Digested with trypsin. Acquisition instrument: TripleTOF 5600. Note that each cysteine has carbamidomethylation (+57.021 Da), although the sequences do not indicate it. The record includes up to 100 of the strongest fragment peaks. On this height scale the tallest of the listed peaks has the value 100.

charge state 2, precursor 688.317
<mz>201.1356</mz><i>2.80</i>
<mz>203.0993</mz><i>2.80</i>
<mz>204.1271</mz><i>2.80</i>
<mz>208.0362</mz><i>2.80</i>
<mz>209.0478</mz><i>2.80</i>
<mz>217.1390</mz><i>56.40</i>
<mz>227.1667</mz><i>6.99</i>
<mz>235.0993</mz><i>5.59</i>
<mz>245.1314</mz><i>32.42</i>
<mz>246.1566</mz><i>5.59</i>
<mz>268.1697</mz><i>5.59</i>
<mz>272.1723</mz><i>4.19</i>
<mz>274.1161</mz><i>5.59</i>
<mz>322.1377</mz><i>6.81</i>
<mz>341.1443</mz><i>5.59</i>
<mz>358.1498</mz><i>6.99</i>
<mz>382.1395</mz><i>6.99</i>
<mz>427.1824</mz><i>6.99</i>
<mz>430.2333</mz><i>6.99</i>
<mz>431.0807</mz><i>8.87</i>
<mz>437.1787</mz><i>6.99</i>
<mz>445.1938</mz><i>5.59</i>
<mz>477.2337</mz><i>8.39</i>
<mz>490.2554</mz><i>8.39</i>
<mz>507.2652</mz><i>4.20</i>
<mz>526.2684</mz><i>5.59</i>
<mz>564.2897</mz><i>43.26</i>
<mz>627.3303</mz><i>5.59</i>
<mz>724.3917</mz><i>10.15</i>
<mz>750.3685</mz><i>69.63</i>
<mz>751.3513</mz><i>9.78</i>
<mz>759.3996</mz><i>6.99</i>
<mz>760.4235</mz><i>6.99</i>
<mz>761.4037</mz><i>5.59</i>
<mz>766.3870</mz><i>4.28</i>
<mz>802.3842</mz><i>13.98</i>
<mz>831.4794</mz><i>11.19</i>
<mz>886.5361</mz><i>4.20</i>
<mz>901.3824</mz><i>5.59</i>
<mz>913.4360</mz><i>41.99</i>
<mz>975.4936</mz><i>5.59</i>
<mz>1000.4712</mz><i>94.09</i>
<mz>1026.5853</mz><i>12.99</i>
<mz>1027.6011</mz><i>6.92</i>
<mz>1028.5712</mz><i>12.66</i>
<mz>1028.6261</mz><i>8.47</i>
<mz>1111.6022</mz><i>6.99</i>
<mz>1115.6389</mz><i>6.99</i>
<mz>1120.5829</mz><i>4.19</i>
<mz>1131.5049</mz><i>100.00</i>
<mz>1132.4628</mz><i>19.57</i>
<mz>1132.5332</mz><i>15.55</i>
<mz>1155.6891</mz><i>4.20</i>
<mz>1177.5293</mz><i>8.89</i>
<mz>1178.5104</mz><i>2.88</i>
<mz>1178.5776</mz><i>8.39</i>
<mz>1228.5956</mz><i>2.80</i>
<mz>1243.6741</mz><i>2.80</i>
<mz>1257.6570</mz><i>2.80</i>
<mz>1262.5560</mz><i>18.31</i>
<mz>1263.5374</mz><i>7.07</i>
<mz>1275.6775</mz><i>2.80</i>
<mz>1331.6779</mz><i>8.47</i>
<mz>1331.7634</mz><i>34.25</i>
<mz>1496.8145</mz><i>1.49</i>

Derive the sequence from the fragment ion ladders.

Precursor neutral mass is 1374.619 Da (m/z 688.317, charge state 2+).

Reading the y ions from the C-terminus, with water plus a proton (19.018) as the start:
y2 246.1566: +227.1388 = a gap that could be A + R, or L/I + N, or Q + V
y4 507.2652: +261.1086 = a gap that could be F + N
y5 564.2897: +57.0245 = G
y6 750.3685: +186.0788 = W
y7 913.4360: +163.0675 = Y
y8 1000.4712: +87.0352 = S
y9 1131.5049: +131.0337 = M
y10 1262.5560: +131.0511 = M
Last y ion to MH+: 113.07 = L/I

These steps get as far as LMMSYWG<gap 261.1086><gap 227.1388>, leaving the gaps open. Leu and Ile weigh the same, so both are written L.

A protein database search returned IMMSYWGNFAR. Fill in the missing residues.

Gap 261.1086 -> NF (261.111)
Gap 227.1388 -> AR (227.138)
Its calculated mass is 1374.621 Da, and the precursor gives 1374.619.

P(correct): 99%
Annotated peaks: a2 217.1390; b2 245.1314; y2 246.1566; int WGN 358.1498; b4-H2O 445.1938; y4 507.2652; y5 564.2897; y6 750.3685; y7 913.4360; y8 1000.4712; y9 1131.5049; y10 1262.5560